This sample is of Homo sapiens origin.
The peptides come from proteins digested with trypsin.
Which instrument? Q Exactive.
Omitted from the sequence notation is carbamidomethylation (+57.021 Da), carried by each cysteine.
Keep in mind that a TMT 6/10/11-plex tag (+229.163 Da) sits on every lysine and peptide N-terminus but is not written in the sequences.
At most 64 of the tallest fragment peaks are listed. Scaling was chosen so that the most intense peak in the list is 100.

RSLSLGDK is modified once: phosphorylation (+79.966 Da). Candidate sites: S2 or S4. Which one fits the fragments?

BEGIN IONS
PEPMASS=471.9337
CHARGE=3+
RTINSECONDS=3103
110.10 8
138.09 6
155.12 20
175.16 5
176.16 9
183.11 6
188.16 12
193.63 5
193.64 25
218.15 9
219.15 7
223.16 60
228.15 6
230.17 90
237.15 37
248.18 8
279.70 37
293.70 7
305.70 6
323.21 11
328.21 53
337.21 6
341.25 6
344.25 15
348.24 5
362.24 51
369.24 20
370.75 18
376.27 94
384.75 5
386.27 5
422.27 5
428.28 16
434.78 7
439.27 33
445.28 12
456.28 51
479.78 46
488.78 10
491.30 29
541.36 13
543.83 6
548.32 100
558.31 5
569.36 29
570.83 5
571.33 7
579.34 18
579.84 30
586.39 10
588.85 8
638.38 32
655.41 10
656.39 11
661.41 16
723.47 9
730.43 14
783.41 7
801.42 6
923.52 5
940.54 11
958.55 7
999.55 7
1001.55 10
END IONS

site: S4 | peptide: RSLS[+79.9663]LGDK. b2(2+) at 237.15, b3(2+) at 293.70 and b3 at 586.39 can be explained by S4 but not by S2.

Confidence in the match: 99%
Ion assignments: b1(2+) = 193.64 | b2-18(2+) = 228.15 | intact tag = 230.17 | b2(2+) = 237.15 | b3(2+) = 293.70 | b4-98(2+) = 328.21 | y1 = 376.27 | b5-98(2+) = 384.75 | b1 = 386.27 | precursor-98(3+) = 439.27 | b2-17 = 456.28 | y2 = 491.30 | y3 = 548.32 | b3-17 = 569.36 | b3 = 586.39 | b4-98 = 655.41 | y4 = 661.41 | y5-98 = 730.43 | b7-98 = 940.54